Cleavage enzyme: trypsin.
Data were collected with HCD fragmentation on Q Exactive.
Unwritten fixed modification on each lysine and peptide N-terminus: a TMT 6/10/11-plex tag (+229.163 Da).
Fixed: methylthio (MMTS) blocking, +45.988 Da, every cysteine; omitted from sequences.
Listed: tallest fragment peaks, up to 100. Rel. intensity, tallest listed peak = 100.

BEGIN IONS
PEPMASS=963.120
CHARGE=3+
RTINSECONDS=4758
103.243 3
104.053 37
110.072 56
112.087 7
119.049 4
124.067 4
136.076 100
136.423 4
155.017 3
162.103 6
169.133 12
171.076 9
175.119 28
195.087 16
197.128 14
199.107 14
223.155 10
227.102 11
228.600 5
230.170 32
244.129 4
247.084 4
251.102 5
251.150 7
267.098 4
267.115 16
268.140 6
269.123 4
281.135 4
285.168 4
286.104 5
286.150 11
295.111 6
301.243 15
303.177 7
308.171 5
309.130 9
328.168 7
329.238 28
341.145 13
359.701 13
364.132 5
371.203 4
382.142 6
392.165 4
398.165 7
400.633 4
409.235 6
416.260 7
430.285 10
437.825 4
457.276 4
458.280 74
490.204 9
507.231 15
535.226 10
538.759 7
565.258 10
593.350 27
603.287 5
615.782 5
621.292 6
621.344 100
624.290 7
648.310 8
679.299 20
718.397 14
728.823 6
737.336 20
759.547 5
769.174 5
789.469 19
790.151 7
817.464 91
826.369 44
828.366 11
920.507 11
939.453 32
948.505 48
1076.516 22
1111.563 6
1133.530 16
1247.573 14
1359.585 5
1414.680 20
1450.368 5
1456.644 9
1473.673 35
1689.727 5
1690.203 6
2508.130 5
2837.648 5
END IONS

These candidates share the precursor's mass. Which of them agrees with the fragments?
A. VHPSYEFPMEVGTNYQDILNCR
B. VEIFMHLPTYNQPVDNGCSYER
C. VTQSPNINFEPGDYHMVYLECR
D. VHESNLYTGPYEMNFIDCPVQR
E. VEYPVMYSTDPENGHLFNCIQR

It is E, VEYPVMYSTDPENGHLFNCIQR.

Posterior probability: 99%
Fragment annotation: 136.076 Y immonium, 621.344 b_3, 817.464 b_5, 458.280 b_2, 110.072 H immonium, 948.505 b_6, 826.369 y_6, 104.053 M immonium, 1473.673 y_12, 230.170 cleaved tag, 939.453 y_7, 175.119 y_1, 329.238 b_1, 593.350 a_3, 1076.516 y_8, 679.299 y_5, 737.336 y_12(2+), 1414.680 b_10, 789.469 a_5, 267.115 MY-CO internal, 1133.530 y_9, 195.087 GH internal, 301.243 a_1, 197.128 PV internal, 1247.573 y_10, 718.397 b_4, 199.107 PE-CO internal, 341.145 PEN internal, 169.133 PV-CO internal, 286.150 y_2-NH3, 227.102 PE internal, 920.507 a_6, 535.226 PENGH internal, 223.155 HL-CO internal, 565.258 y_4, 430.285 a_2, 1456.644 y_12-NH3, 309.130 NGH internal, 648.310 PENGHL internal, 328.168 PVM internal, 538.759 y_8(2+), 112.087 R-NH3 immonium, 416.260 y_3, 624.290 y_10(2+), 303.177 y_2, 251.150 HL internal, 398.165 PENG internal, 382.142 MYS internal, 295.111 MY internal, 1111.563 b_7, 728.823 y_12-NH3(2+), 251.102 YS internal, 364.132 MYS-H2O internal, 1359.585 y_11-NH3, 615.782 y_10-NH3(2+), 308.171 GHL internal, 285.168 y_2-H2O